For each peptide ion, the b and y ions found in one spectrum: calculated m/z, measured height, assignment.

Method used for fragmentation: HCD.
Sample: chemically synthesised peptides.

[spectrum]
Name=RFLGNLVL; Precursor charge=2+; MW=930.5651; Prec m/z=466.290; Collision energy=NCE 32
132.1019(14%) "y1";
231.1703(7%) "y2";
294.6663(2%) "b5^2";
304.1768(1%) "b2";
351.2083(1%) "b6^2";
417.2609(4%) "b3";
474.2823(6%) "b4";
588.3253(100%) "b5";
701.4093(97%) "b6";
800.4777(16%) "b7"

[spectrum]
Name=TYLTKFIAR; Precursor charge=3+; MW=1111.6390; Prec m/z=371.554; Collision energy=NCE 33
175.1190(20%) "y1";
246.1561(16%) "y2";
265.1183(7%) "b2";
317.7054(13%) "y5^2";
359.2401(31%) "y3";
368.2292(13%) "y6^2";
378.2024(2%) "b3";
424.7713(8%) "y7^2";
506.3085(100%) "y4";
634.4035(41%) "y5";
735.4512(41%) "y6";
848.5353(3%) "y7"

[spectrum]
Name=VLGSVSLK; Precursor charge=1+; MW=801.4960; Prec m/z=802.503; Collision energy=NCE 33
147.1128(33%) "y1";
213.1598(32%) "b2";
260.1969(26%) "y2";
270.1812(16%) "b3";
347.2289(100%) "y3";
357.2133(42%) "b4";
446.2973(24%) "y4";
533.3293(17%) "y5";
543.3137(11%) "b6";
590.3508(55%) "y6";
703.4349(17%) "y7"

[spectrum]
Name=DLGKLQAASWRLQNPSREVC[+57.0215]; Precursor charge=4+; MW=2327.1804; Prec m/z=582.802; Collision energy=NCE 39
179.0485(81%) "y1";
229.1183(39%) "b2";
278.1169(10%) "y2";
286.1397(3%) "b3";
328.1923(3%) "b6^2";
374.1763(16%) "y6^2";
414.2347(5%) "b4";
527.3188(9%) "b5";
563.2606(11%) "y4";
613.8356(6%) "b11^2";
629.8197(8%) "y10^2";
650.2927(21%) "y5";
655.3774(11%) "b6";
681.6899(4%) "y17^3";
684.3642(3%) "b18^3";
700.6971(2%) "y18^3";
722.8593(29%) "y11^2";
726.4145(11%) "b7";
734.4070(6%) "b13^2";
747.3454(61%) "y6";
766.3754(100%) "y12^2";
801.8939(65%) "y13^2";
837.4125(92%) "y14^2";
861.3883(16%) "y7";
901.4418(73%) "y15^2";
957.9838(53%) "y16^2";
989.4469(6%) "y8";
1102.5310(11%) "y9"

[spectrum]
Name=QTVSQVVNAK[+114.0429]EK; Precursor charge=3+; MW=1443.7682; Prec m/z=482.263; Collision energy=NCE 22
147.1128(2%) "y1";
230.1135(3%) "b2";
276.1554(5%) "y2";
295.1689(1%) "y4^2";
329.1819(1%) "b3";
352.1903(10%) "y5^2";
401.7245(14%) "y6^2";
416.2140(2%) "b4";
451.2587(6%) "y7^2";
515.2880(4%) "y8^2";
518.2933(15%) "y3";
544.2725(23%) "b5";
558.8040(18%) "y9^2";
589.3304(18%) "y4";
608.3382(7%) "y10^2";
643.3409(36%) "b6";
658.8621(2%) "y11^2";
703.3734(100%) "y5";
742.4094(2%) "b7";
802.4418(26%) "y6";
901.5101(4%) "y7"

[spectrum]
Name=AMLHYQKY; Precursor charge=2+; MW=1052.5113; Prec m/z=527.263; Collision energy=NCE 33
182.0812(75%) "y1";
203.0849(100%) "b2";
310.1761(89%) "y2";
316.1689(7%) "b3";
369.6821(64%) "y5^2";
426.2242(50%) "y6^2";
436.7260(7%) "b7^2";
438.2347(32%) "y3";
453.2278(77%) "b4";
491.7444(26%) "y7^2";
601.2980(64%) "y4";
616.2912(62%) "b5";
738.3569(85%) "y5";
744.3497(67%) "b6";
851.4410(48%) "y6";
872.4447(15%) "b7";
982.4815(9%) "y7"

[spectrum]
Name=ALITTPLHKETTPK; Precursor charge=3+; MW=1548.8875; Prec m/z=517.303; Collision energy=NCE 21
185.1284(39%) "b2";
298.2125(9%) "b3";
399.2602(2%) "b4";
525.8007(9%) "y9^2";
576.3246(13%) "y10^2";
626.8484(67%) "y11^2";
683.3904(100%) "y12^2";
739.9325(1%) "y13^2"

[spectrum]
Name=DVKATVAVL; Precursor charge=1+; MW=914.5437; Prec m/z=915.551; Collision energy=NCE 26
343.1976(17%) "b3";
414.2347(26%) "b4";
515.2824(23%) "b5";
614.3508(41%) "b6";
685.3879(54%) "b7";
701.4556(9%) "y7";
784.4564(100%) "b8";
800.5240(7%) "y8"

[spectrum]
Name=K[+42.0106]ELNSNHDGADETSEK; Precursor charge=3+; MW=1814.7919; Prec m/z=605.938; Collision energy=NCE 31
147.1128(15%) "y1";
276.1554(7%) "y2";
300.1554(44%) "b2";
363.1874(11%) "y3";
413.2395(12%) "b3";
433.2118(5%) "b7^2";
464.2351(11%) "y4";
490.7253(8%) "b8^2";
519.2360(2%) "b9^2";
527.2824(4%) "b4";
544.7281(19%) "y10^2";
593.2777(13%) "y5";
601.7496(7%) "y11^2";
612.2680(6%) "b11^2";
614.3144(2%) "b5";
645.2656(20%) "y12^2";
676.7893(4%) "b12^2";
702.2871(38%) "y13^2";
708.3046(8%) "y6";
727.3131(1%) "b13^2";
728.3574(3%) "b6";
758.8292(100%) "y14^2";
779.3417(4%) "y7";
823.3505(38%) "y15^2";
836.3632(28%) "y8";
951.3901(28%) "y9";
1088.4491(7%) "y10";
1202.4919(1%) "y11";
1289.5240(1%) "y12";
1352.5713(2%) "b12"

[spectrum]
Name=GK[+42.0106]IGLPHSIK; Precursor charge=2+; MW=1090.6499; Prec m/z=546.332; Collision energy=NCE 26
147.1128(6%) "y1";
228.1343(100%) "b2";
260.1969(2%) "y2";
341.2183(21%) "b3";
347.2289(7%) "y3";
398.2398(12%) "b4";
432.7687(9%) "y8^2";
484.2878(3%) "y4";
511.3239(9%) "b5";
517.8215(7%) "y9^2";
581.3406(54%) "y5";
694.4246(6%) "y6";
745.4355(5%) "b7";
751.4461(100%) "y7";
832.4676(3%) "b8";
864.5302(87%) "y8";
945.5516(6%) "b9"

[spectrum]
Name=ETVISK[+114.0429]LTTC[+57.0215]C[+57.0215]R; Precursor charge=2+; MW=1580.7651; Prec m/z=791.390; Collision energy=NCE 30
175.1190(5%) "y1";
231.0975(12%) "b2";
330.1660(30%) "b3";
335.1496(6%) "y2";
443.2500(16%) "b4";
495.1802(14%) "y3";
526.7524(7%) "y7^2";
530.2820(3%) "b5";
544.3033(2%) "b9^2";
570.2684(20%) "y8^2";
596.2279(28%) "y4";
626.8105(22%) "y9^2";
676.3447(8%) "y10^2";
697.2756(61%) "y5";
726.8685(2%) "y11^2";
772.4199(3%) "b6";
810.3597(65%) "y6";
885.5040(3%) "b7";
986.5517(2%) "b8";
1052.4976(29%) "y7";
1139.5295(100%) "y8";
1252.6136(35%) "y9";
1351.6820(5%) "y10"

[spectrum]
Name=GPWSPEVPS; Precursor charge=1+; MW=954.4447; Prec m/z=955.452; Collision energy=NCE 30
155.0815(15%) "b2";
203.1026(36%) "y2";
302.1711(16%) "y3";
341.1608(25%) "b3";
428.1928(41%) "b4";
528.2664(43%) "y5";
654.2882(17%) "b6";
753.3566(100%) "b7"

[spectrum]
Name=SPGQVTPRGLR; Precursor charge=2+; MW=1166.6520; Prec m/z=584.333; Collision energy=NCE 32
175.1190(100%) "y1";
185.0921(59%) "b2";
242.1135(14%) "b3";
299.6928(5%) "y5^2";
345.2245(22%) "y3";
350.2166(7%) "y6^2";
370.1721(48%) "b4";
399.7509(8%) "y7^2";
463.7802(17%) "y8^2";
469.2405(20%) "b5";
492.2909(44%) "y9^2";
497.2774(5%) "b10^2";
540.8173(75%) "y10^2";
570.2882(10%) "b6";
598.3784(23%) "y5";
699.4260(22%) "y6";
798.4944(16%) "y7";
823.4421(10%) "b8";
880.4636(4%) "b9";
983.5745(15%) "y9";
993.5476(34%) "b10"

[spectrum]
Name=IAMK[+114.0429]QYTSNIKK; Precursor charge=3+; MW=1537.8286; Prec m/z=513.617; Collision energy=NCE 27
147.1128(13%) "y1";
185.1284(22%) "b2";
275.2078(7%) "y2";
295.1870(2%) "y5^2";
343.6863(2%) "b5^2";
425.2180(2%) "b6^2";
475.7419(2%) "b7^2";
491.2718(3%) "y8^2";
502.3347(3%) "y4";
558.3068(4%) "b4";
589.3668(23%) "y5";
612.3408(22%) "y9^2";
677.8610(73%) "y10^2";
686.3654(7%) "b5";
690.4145(24%) "y6";
713.3796(100%) "y11^2";
849.4287(4%) "b6";
853.4778(20%) "y7";
981.5364(10%) "y8"